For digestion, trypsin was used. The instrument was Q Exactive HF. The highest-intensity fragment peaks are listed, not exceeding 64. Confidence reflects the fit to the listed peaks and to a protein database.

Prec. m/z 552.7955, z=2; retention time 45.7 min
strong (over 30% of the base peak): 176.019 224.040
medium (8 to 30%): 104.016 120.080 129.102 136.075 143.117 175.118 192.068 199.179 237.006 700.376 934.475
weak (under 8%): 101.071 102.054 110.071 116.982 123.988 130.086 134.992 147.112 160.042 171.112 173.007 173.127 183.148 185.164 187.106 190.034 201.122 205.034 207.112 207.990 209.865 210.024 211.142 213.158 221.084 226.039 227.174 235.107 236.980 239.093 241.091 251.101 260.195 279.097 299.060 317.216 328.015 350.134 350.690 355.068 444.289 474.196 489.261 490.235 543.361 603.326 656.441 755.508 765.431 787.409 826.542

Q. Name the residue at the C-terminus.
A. Arginine, R.

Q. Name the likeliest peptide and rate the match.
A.
  AVFSPIWER | almost certain

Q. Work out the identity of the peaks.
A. 102.054 imm E, 120.080 imm F, 143.117 a2, 171.112 b2, 175.118 y1, 350.690 y5++, 490.235 y3, 603.326 y4, 700.376 y5, 787.409 y6, 934.475 y7